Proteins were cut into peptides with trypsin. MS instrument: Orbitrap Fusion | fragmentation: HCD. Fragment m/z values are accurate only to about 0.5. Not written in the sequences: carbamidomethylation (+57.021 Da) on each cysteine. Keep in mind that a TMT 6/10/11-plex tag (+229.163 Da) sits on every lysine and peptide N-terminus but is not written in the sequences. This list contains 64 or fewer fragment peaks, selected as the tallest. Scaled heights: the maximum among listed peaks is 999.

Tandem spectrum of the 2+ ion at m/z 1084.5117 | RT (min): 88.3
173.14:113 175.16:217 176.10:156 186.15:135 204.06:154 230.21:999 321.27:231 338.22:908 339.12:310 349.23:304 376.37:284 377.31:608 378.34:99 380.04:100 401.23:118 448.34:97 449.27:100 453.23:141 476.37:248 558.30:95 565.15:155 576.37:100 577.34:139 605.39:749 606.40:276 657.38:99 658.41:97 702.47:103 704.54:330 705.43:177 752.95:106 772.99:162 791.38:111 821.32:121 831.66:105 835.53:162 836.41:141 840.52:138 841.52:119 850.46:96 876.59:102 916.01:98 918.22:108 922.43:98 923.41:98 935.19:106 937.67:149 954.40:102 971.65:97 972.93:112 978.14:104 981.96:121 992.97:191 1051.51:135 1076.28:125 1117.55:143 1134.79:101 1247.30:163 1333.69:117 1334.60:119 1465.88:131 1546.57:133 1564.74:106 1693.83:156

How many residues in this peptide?
A total of 16 residues.

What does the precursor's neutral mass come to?
M = (m/z − 1.00728) × 2 = 2167.009 Da.

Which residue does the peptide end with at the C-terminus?
Arginine [R].

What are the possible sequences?
FVEVMSEYNATQSDYR
Match confidence: 99%

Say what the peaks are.
y1 175.16; y2-17 321.27; y2 338.22; a1 349.23; b1 377.31; b1+i 378.34; a2 448.34; y3 453.23; b2 476.37; a3 577.34; b3 605.39; b3+i 606.40; b4 704.54; b4+i 705.43; b5 835.53; y7 840.52; b6 922.43; y8 954.40; b7 1051.51; y9 1117.55; y11 1333.69; y11+i 1334.60

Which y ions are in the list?
y1, y2, y3, y7, y8, y9 and y11.

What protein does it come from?
Syntaxin-1A (STX1A, Q16623), residues 127 to 142.